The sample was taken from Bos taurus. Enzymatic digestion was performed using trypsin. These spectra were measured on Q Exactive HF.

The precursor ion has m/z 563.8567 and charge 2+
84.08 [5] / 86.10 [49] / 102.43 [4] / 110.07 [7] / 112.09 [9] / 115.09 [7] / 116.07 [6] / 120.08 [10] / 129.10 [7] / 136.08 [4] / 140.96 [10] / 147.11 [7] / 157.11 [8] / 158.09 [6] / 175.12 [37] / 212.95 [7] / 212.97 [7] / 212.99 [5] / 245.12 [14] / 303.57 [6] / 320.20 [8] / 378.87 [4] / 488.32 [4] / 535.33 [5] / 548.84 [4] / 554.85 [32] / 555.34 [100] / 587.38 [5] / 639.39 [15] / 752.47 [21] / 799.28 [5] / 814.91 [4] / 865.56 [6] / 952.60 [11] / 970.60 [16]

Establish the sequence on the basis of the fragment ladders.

The uncharged mass of the precursor at m/z 563.8567 (2+) is 1125.699 Da.

y ladder from the C-terminus, baseline water + proton = 19.018:
y1 175.12: +156.10 = R
y(n) 488.32: +313.20 = an unassigned stretch
y(n) 587.38: +99.06 = V
y(n) 970.60: +383.22 = an unassigned stretch
From: last y ion; to: whole peptide (MH+); difference: 156.11 = R

b ions read from the N-terminal end; the starting point is a proton (1.007):
b(n) 639.39: +638.38 = an unassigned stretch
b(n) 752.47: +113.08 = L/I
b(n) 865.56: +113.09 = L/I
b(n) 952.60: +87.04 = S
Subtracting water and the last b ion from MH+: 156.10 = R

These steps get as far as R<383.22>VLLSR, leaving the gaps open. L = Leu or Ile.

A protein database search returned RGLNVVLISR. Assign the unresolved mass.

- GLNV: calculated 383.217, observed 383.22
The peptide's calculated mass is 1125.698 Da.

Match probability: 99%
Assigned peaks: 86.10 (immonium L/I); 112.09 (immonium R-NH3); 157.11 (y1-H2O); 158.09 (y1-NH3); 175.12 (y1); 245.12 (y2-NH3); 320.20 (b6(2+)); 488.32 (y4); 554.85 (parent-H2O(2+)); 555.34 (parent-NH3(2+)); 587.38 (y5); 639.39 (b6); 752.47 (b7); 865.56 (b8); 952.60 (b9); 970.60 (y9)